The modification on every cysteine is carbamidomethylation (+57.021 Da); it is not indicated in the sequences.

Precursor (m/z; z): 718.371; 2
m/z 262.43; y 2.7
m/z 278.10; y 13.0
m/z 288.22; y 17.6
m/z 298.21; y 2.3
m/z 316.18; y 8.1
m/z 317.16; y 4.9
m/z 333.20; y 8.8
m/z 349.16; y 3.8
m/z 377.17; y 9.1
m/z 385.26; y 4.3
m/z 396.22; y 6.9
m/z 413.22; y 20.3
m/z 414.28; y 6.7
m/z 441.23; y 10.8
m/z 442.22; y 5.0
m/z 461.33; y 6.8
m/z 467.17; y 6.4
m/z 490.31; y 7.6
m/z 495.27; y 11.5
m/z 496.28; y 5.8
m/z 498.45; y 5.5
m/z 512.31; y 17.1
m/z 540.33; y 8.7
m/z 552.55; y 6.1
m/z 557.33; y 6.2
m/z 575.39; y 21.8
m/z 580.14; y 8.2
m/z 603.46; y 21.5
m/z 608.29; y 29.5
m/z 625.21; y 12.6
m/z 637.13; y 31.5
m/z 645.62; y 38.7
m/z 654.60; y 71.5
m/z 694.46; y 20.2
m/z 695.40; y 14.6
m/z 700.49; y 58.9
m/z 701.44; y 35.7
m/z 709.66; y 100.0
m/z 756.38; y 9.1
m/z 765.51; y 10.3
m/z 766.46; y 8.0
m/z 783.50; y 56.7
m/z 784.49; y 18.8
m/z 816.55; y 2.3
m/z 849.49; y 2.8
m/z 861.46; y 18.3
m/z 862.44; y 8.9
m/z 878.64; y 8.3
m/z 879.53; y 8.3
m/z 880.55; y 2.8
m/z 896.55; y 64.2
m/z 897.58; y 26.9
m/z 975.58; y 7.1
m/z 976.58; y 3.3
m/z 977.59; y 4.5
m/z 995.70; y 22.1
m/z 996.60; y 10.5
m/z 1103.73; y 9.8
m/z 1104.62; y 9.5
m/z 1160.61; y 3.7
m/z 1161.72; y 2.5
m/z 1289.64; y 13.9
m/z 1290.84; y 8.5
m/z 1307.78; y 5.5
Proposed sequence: YGGYVLAHNKGEK, probability 99%
PTMs: none | Elemental formula: C65H98N18O19 | Bond coverage: 11 of 12
Annotated peaks: b3 = 278.10 | y3-NH3 = 316.18 | y3 = 333.20 | a4 = 413.22 | b4 = 441.23 | y4 = 461.33 | y9^2 = 498.45 | a5 = 512.31 | b5 = 540.33 | y5-H2O = 557.33 | y5 = 575.39 | y10^2 = 580.14 | y11^2 = 608.29 | y12^2 = 637.13 | b12^2 = 645.62 | y6-H2O = 694.46 | prec-H2O^2 = 709.66 | y7-H2O = 765.51 | y7 = 783.50 | y7 13C = 784.49 | b8 = 861.46 | b8 13C = 862.44 | y8-NH3 = 879.53 | y8-NH3 13C = 880.55 | y8 = 896.55 | y8 13C = 897.58 | b9 = 975.58 | b9 13C = 976.58 | y9-H2O = 977.59 | y9 = 995.70 | y9 13C = 996.60 | b10 = 1103.73 | b11 = 1160.61 | b11 13C = 1161.72 | b12 = 1289.64

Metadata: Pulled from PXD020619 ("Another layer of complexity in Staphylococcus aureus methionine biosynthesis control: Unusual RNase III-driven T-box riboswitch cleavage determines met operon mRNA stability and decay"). Sample from Staphylococcus aureus subsp. aureus str. Newman. Recorded for this sample: strain: Newman; material: cells; medium: chemically defined medium without methionine; treatment: methionine addition after methionine deprivation; dose: 10 mM methionine. Protein cleavage by trypsin. The fragment scans are low resolution (about ±0.5 m/z).